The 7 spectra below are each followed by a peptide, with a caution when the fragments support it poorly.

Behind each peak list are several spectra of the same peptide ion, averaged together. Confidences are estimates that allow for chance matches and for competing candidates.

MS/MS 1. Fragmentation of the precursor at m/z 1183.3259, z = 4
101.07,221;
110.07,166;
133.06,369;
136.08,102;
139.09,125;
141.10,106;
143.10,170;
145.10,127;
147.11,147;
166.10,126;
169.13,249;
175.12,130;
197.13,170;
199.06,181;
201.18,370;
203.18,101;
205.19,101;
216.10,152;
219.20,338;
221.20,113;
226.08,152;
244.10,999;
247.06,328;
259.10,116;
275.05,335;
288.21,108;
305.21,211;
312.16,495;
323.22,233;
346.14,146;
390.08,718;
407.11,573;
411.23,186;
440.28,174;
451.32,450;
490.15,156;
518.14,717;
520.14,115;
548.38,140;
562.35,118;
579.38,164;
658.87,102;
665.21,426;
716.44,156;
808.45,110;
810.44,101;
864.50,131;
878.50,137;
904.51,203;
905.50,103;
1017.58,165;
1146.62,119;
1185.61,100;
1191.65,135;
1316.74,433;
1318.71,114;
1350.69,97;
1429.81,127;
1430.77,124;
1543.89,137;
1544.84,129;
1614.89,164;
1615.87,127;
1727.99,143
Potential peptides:
1. [iTRAQ8plex]-C[Pyro-carbamidomethyl]MDQFPVDVYQGGAGTSVNMN[Deamidated]TNEVLANIGLELMGHQK[iTRAQ8plex] (speculative, 25%)
2. [iTRAQ8plex]-C[Pyro-carbamidomethyl]MDQFPVDVYQGGAGTSVN[Deamidated]MNTNEVLANIGLELMGHQK[iTRAQ8plex] (speculative, 25%)
3. [iTRAQ8plex]-C[Pyro-carbamidomethyl]MDQFPVDVYQGGAGTSVNMNTN[Deamidated]EVLANIGLELMGHQK[iTRAQ8plex] (speculative, 25%)
4. [iTRAQ8plex]-C[Pyro-carbamidomethyl]MDQFPVDVYQGGAGTSVNMNTNEVLAN[Deamidated]IGLELMGHQK[iTRAQ8plex] (speculative, 15%)
Identified fragments for the leading candidate:
mz,ion
312.16,internal PVD
451.32,y1
1316.74,y9
101.07,imm Q
305.21,tag ion
904.51,y5
411.23,internal PVDV
110.07,imm H
1017.58,y6
579.38,y2
1614.89,y12
716.44,y3
1727.99,y13
1543.89,y11
864.50,y13(2+)
1429.81,y10
1615.87,y12 M+1
1146.62,y7
562.35,y2-NH3
905.50,y14-NH3(2+)
658.87,y9(2+)
136.08,imm Y
1350.69,y22-NH3(2+)

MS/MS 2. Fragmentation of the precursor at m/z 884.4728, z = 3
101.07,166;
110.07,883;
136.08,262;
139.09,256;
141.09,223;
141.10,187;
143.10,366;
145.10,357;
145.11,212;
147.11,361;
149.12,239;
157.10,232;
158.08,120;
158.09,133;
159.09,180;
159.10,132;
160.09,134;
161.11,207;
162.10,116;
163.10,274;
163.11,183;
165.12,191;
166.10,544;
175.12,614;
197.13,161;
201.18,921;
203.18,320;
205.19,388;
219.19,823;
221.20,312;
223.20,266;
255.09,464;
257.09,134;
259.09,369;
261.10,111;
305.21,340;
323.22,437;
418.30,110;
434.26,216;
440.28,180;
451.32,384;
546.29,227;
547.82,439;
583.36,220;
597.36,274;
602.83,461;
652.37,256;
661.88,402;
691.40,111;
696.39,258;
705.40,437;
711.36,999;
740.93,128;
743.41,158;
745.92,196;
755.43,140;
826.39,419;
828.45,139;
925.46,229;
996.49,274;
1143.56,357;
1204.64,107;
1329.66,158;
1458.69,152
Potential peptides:
1. [iTRAQ8plex]-EK[iTRAQ8plex]NNVESVFAVN[Deamidated]GFGFAGR (firm, 99%)
Modified residues: an iTRAQ 8-plex tag on the N-terminus, an iTRAQ 8-plex tag on K2 and deamidation on N12 | Stretches of unproven order: K2-N4, G13-G18
Identified fragments:
mz,ion
711.36,y7
175.12,y1
547.82,b4(2+)
705.40,b7(2+)
826.39,y8
661.88,b6(2+)
1143.56,y11
305.21,tag ion
597.36,b5(2+)
996.49,y10
696.39,b7-H2O(2+)
925.46,y9
434.26,b1
745.92,b8-H2O(2+)
1329.66,y13
1458.69,y14
828.45,b9(2+)
158.09,y1-NH3

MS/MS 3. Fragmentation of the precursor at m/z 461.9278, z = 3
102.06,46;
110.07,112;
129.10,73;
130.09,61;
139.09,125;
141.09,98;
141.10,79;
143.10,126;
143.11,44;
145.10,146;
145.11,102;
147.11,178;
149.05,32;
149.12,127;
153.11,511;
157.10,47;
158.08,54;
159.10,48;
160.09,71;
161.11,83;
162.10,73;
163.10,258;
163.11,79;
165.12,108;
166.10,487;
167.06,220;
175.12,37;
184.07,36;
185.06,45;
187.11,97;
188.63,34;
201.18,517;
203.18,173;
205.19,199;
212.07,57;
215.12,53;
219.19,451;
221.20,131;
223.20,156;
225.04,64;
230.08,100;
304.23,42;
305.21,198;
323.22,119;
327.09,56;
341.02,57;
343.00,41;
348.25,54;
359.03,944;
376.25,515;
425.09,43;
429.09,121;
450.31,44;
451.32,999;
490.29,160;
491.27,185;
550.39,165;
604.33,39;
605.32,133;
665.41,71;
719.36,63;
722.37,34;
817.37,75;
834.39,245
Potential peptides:
1. [iTRAQ8plex]-ANN[Deamidated]NDVK[iTRAQ8plex] (tentative, 45%)
2. [iTRAQ8plex]-AN[Deamidated]NNDVK[iTRAQ8plex] (tentative, 45%)
3. [iTRAQ8plex]-ANNN[Deamidated]DVK[iTRAQ8plex] (speculative, 5%)
Identified fragments for the leading candidate:
mz,ion
451.32,y1
376.25,b1
834.39,b5
305.21,tag ion
550.39,y2
490.29,b2
605.32,b3
817.37,b5-NH3
665.41,y3
719.36,b4
348.25,a1

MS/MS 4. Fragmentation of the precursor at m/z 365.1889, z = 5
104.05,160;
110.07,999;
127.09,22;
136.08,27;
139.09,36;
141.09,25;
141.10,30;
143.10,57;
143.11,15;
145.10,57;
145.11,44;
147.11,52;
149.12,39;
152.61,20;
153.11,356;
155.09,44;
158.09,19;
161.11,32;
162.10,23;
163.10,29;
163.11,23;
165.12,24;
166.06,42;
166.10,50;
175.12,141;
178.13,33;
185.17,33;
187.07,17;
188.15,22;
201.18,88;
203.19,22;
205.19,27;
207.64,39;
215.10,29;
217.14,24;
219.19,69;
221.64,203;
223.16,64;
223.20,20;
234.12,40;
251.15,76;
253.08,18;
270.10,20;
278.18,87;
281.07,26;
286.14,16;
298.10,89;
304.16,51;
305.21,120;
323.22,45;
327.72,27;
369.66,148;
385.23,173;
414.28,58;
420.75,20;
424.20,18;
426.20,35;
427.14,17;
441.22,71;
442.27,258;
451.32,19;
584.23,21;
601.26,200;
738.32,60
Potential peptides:
1. [iTRAQ8plex]-HIVDAMLHC[Carbamidomethyl]HER (firm, 99%)
Modified residues: an iTRAQ 8-plex tag on the N-terminus and carbamidomethylation on C9 | Stretches of unproven order: none
Identified fragments:
mz,ion
110.07,imm H
442.27,b1
221.64,b1(2+)
601.26,y4
385.23,b4(2+)
104.05,imm M
369.66,y5(2+)
175.12,y1
305.21,tag ion
298.10,internal HC[Carbamidomethyl]
278.18,b2(2+)
251.15,internal LH
441.22,y3
223.16,internal LH-CO
738.32,y5
414.28,a1
304.16,y2
426.20,y6(2+)
215.10,internal VD
327.72,b3(2+)
584.23,y4-NH3
270.10,internal HC[Carbamidomethyl]-CO
420.75,b5(2+)
158.09,y1-NH3
424.20,y3-NH3
187.07,internal DA
427.14,internal C[Carbamidomethyl]HE
286.14,internal VDA

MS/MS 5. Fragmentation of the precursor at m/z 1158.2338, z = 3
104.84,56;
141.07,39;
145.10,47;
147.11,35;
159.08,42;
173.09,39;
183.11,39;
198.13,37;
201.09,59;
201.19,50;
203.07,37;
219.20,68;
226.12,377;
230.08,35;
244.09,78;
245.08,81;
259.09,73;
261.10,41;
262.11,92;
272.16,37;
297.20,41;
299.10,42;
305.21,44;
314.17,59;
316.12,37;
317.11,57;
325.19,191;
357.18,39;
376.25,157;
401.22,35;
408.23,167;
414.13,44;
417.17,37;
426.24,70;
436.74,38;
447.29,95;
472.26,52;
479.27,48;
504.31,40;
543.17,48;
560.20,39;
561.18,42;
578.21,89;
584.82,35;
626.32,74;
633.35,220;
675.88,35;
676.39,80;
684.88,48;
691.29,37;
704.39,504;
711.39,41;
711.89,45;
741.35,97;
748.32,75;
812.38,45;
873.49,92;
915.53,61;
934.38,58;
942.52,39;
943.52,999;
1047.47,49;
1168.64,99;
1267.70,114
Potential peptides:
1. [iTRAQ8plex]-AAGEAPAAPQVTAEDASASLAELLN[Deamidated]AGLGGSDNE (good, 90%)
Modified residues: an iTRAQ 8-plex tag on the N-terminus and deamidation on N25 | Stretches of unproven order: P6-A8, P9-Q10, T12-L23, N25-A26, G29-D32, N33-E34
Identified fragments:
mz,ion
943.52,b8
704.39,b5
226.12,internal PQ
633.35,b4
325.19,internal PQV
376.25,b1
1267.70,b11
1168.64,b10
447.29,b2
262.11,y2
578.21,y6
245.08,y2-NH3
676.39,a5
244.09,y2-H2O
748.32,y8
626.32,internal PQVTAE
426.24,internal PQVT
915.53,a8
314.17,internal LAE
201.09,internal EA
934.38,y10
317.11,internal SDN
1047.47,y11
145.10,internal TA-CO
305.21,tag ion
561.18,y6-NH3
299.10,internal SDN-H2O
159.08,internal AS
504.31,b3
357.18,internal LN[Deamidated]AG
173.09,internal TA
141.07,internal AS-H2O
560.20,y6-H2O
691.29,y7
203.07,internal SD
417.17,internal TAED
198.13,internal PQ-CO
272.16,internal VTA
316.12,internal AED
230.08,internal DN

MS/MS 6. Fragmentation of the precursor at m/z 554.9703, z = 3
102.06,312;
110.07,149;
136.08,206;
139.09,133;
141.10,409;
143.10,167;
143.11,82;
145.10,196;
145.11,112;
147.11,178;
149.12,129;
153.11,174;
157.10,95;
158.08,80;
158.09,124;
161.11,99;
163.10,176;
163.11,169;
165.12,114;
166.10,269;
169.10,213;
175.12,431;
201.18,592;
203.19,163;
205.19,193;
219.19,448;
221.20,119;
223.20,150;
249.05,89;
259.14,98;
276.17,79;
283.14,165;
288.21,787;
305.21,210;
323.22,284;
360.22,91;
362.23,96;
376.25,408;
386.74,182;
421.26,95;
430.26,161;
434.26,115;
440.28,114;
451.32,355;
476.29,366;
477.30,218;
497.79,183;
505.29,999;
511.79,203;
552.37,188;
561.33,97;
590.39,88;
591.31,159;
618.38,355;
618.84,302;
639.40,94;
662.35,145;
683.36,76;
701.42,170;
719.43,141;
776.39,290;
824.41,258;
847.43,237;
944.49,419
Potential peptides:
1. [iTRAQ8plex]-AEITPANADTVTR (firm, 99%)
Modified residues: an iTRAQ 8-plex tag on the N-terminus | Stretches of unproven order: T10-V11
Identified fragments:
mz,ion
505.29,b2
175.12,y1
944.49,y9
376.25,b1
476.29,y4
618.38,b3
102.06,imm E
776.39,y7
847.43,y8
477.30,a2
305.21,tag ion
701.42,b4-H2O
283.14,internal PAN
591.31,y5
662.35,y6
719.43,b4
158.09,y1-NH3
259.14,y2-NH3
590.39,a3
276.17,y2

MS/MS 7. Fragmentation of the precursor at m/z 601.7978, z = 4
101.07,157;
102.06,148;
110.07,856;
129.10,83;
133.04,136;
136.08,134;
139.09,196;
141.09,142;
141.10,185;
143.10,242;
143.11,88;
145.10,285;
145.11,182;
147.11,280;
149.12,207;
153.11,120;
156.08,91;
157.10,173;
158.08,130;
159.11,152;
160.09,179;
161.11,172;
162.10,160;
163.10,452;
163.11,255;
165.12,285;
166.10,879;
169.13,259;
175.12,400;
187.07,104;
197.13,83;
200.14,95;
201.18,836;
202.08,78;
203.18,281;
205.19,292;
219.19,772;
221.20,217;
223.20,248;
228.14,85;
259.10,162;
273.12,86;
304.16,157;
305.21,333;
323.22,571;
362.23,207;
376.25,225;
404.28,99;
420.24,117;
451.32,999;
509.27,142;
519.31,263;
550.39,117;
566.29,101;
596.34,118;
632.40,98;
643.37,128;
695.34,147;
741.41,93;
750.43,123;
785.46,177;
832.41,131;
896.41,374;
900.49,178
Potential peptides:
1. [iTRAQ8plex]-GM[Oxidation]GESNPVTGNTC[Carbamidomethyl]DNVK[iTRAQ8plex] (good, 90%)
Modified residues: an iTRAQ 8-plex tag on the N-terminus, oxidation on M2, carbamidomethylation on C13 and an iTRAQ 8-plex tag on K17 | Stretches of unproven order: S5-N6, P7-N15
Identified fragments:
mz,ion
451.32,y1
896.41,b6
305.21,tag ion
362.23,b1
102.06,imm E
695.34,b4
509.27,b2
133.04,imm C(cam)
832.41,b6-CH4SO
550.39,y2
566.29,b3

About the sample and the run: The sample material stems from Escherichia coli. The method of fragmentation was HCD.